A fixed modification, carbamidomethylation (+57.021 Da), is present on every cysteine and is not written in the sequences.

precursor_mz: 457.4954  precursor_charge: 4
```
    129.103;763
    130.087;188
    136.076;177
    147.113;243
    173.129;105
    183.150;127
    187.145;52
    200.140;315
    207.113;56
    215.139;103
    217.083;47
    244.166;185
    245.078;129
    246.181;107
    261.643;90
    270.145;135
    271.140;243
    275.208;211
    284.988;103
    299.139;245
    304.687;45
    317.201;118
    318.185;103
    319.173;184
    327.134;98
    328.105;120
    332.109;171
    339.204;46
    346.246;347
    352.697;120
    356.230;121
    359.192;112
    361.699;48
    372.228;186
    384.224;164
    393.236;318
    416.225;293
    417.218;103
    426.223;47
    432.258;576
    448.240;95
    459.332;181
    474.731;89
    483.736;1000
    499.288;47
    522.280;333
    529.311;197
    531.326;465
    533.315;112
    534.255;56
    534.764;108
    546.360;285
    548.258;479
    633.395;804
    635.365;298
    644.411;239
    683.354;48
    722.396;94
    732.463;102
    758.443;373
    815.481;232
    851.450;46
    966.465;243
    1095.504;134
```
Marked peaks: 129.10 = y1-H2O+, 130.09 = y1-NH3+, 147.11 = y1+, 200.14 = internal AK, 217.08 = internal SE, 245.08 = internal ED, 261.64 = b4++, 275.21 = y2+, 317.20 = y6++, 318.19 = b5++, 332.11 = internal SED, 346.25 = y3+, 352.70 = b6-H2O++, 359.19 = internal SSIA, 361.70 = b6++, 393.24 = b3+, 417.22 = b7-H2O++, 426.22 = b7++, 459.33 = y4+, 474.73 = b8-H2O++, 483.74 = b8++, 522.28 = b4+, 546.36 = y5+, 548.26 = b9++, 633.40 = y6+, 635.37 = b5+, 722.40 = b6+, 732.46 = y7+, 966.47 = b8+, 1095.50 = b9+
Peptide: RVHELSEDEVSSIAKK (confidence 99%)
Mods: none
Formula: C77H131N23O28
Theoretical neutral mass: 1825.9534 Da
Explained intensity: 58%
Bond coverage: 13 of 15
Protein's organism: Helicobacter pylori
Observed mass: 1825.952 Da

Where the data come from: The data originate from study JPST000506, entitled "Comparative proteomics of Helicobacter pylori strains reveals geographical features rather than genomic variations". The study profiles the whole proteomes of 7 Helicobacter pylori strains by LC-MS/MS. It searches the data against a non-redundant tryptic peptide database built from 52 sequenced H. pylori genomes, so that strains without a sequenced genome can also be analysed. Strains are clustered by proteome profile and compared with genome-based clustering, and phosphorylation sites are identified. The digest was prepared with trypsin.